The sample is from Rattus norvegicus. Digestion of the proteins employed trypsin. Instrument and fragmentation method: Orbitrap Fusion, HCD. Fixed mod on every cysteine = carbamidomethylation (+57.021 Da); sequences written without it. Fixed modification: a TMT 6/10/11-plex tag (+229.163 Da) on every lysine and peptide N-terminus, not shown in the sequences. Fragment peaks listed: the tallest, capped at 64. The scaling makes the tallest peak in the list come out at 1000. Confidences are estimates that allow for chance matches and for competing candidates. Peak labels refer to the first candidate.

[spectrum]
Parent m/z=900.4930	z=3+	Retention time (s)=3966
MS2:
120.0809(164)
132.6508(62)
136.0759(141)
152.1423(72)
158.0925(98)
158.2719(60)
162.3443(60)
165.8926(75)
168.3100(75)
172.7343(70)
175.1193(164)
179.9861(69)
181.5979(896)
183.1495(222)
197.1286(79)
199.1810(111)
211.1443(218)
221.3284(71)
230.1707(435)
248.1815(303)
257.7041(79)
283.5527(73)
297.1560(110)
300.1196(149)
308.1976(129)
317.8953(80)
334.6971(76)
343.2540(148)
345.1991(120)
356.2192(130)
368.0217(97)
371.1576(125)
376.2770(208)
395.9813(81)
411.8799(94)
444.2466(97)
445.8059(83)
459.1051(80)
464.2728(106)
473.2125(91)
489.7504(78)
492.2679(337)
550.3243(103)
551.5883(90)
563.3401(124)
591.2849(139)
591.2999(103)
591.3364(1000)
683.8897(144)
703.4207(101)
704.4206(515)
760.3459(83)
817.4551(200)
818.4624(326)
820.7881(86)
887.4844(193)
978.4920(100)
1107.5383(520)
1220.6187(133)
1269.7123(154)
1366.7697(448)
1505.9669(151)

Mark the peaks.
[(175.1193, "y1"), (591.2849, "y5"), (817.4551, "y7"), (1269.7123, "y11"), (1366.7697, "y12"), (683.8897, "y12^2"), (345.1991, "b1"), (492.2679, "b2"), (591.3364, "b3"), (704.4206, "b4"), (818.4624, "b5"), (978.4920, "b6"), (1107.5383, "b7"), (1220.6187, "b8"), (158.0925, "y1-NH3"), (473.2125, "y4-NH3"), (464.2728, "a2"), (563.3401, "a3"), (183.1495, "int(LP-CO)"), (211.1443, "int(LP)"), (308.1976, "int(LPP)"), (356.2192, "int(EIL)"), (550.3243, "int(PPLLE)"), (120.0809, "imm. F"), (230.1707, "intact tag")]

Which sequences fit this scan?
#1 DFVLNCEILPPLLELLTNSNR (99%)

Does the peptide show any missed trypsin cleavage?
There are none.

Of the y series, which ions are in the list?
y1, y5, y7, y11 and y12.

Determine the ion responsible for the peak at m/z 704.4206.
The ion b4 gives the peak at m/z 704.4206; it corresponds to the first 4 residues (DFVL), charge 1+.